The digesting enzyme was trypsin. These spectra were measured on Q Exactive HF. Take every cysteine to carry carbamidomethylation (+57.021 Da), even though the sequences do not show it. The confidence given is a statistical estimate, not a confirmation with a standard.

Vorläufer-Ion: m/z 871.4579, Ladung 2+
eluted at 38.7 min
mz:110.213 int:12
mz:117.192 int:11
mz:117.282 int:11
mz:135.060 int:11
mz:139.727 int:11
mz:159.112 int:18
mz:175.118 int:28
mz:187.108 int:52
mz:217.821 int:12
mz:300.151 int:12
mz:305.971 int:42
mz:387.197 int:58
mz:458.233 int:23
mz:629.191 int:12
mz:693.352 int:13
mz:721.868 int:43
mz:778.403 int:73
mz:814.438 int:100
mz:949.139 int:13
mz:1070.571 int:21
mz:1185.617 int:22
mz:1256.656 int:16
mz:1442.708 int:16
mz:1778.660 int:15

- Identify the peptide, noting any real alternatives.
  SVLGEADQKGSLVAPDR [99%]

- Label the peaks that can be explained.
  175.118 (y1) | 387.197 (y3) | 458.233 (y4) | 814.438 (y8) | 1256.656 (y12) | 693.352 (y13^2) | 1442.708 (y14) | 721.868 (y14^2) | 778.403 (y15^2) | 187.108 (b2) | 1185.617 (b12) | 159.112 (a2)

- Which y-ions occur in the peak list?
  y1, y3, y4, y8, y12, y13, y14 and y15.

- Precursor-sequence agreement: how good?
  The calculated value is m/z 871.4576, and the resulting error is +0.4 ppm.

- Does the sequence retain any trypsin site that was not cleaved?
  The number of missed sites is 1: after K9.

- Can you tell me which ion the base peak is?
  Ion: y8. m/z: 814.438. Corresponds to the last 8 residues (GSLVAPDR), charge 1+.